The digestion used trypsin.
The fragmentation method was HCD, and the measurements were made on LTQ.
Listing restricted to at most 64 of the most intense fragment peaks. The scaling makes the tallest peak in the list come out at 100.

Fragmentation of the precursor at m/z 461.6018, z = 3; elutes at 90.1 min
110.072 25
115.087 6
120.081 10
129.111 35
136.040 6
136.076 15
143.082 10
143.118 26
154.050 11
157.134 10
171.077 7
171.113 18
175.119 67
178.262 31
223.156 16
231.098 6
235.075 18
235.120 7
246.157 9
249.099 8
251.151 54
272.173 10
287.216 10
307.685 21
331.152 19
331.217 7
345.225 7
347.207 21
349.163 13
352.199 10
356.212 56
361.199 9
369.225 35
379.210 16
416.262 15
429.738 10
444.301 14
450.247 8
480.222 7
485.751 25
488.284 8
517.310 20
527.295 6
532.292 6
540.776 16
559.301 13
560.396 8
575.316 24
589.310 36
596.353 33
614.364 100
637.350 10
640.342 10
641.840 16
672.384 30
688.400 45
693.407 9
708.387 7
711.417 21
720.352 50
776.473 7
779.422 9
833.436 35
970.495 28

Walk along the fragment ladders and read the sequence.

Precursor: m/z 461.6018; charge: 3+; neutral mass: 1381.784 Da.

For the y series, read from the C-terminus and start from water plus a proton (19.018):
y1 175.119: +156.101 = R
y2 246.157: +71.038 = A
y3 345.225: +99.068 = V
y4 416.262: +71.037 = A
y5 517.310: +101.048 = T
y6 614.364: +97.054 = P
y7 711.417: +97.053 = P
Final y -> MH+: 671.37 = a gap, left open

Reading from the N-terminal end, the b series starts at a proton (1.007):
b? 349.163: +348.156 = a gap, left open
b? 559.301: +210.138 = perhaps L/I + P (order unknown)
b? 672.384: +113.083 = L/I

The steps fix <348.156><210.138>LPPTAVAR, where a mass stands for residues that they leave open. Each L may be isoleucine.

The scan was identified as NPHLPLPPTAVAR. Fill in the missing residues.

NPH accounts for the 348.156 gap (calc. 348.155).
LP accounts for the 210.138 gap (calc. 210.137).
The whole peptide comes to 1381.783 Da, against 1381.784 measured.

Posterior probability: 99%
Peaks accounted for: 175.119 = y1; 246.157 = y2; 345.225 = y3; 416.262 = y4; 517.310 = y5; 614.364 = y6; 307.685 = y6 2+; 711.417 = y7; 356.212 = y7 2+; 349.163 = b3; 559.301 = b5; 672.384 = b6; 596.353 = y6-H2O; 693.407 = y7-H2O; 347.207 = y7-H2O 2+; 331.152 = b3-H2O; 110.072 = imm(H)
Apparently also in the isolation window: VAIQHLMGYPPR (3+), giving 171.113 = b2; 272.173 = y2; 369.225 = y3; 532.292 = y4; 589.310 = y5; 720.352 = y6; 833.436 = y7; 970.495 = y8